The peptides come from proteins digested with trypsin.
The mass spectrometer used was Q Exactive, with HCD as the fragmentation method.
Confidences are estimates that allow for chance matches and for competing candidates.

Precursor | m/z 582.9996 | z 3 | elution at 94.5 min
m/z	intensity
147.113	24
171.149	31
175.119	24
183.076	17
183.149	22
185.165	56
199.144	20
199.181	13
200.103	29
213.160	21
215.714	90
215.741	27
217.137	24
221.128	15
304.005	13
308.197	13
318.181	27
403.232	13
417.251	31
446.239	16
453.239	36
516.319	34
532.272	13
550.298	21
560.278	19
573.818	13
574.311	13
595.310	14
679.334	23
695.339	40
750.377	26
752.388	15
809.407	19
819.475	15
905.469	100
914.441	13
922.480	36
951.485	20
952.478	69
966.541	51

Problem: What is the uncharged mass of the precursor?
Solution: First m/z − 1.00728, then × 3: 1745.977 Da.

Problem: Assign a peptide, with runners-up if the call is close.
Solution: VVVFAVQVPLYEQQK (firm)

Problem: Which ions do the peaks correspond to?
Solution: 905.469: y7, 695.339: y5, 453.239: y7++, 516.319: b5, 417.251: internal VVFA, 171.149: a2, 318.181: internal VFA, 147.113: y1, 199.144: b2, 446.239: internal FAVQ, 403.232: y3, 532.272: y4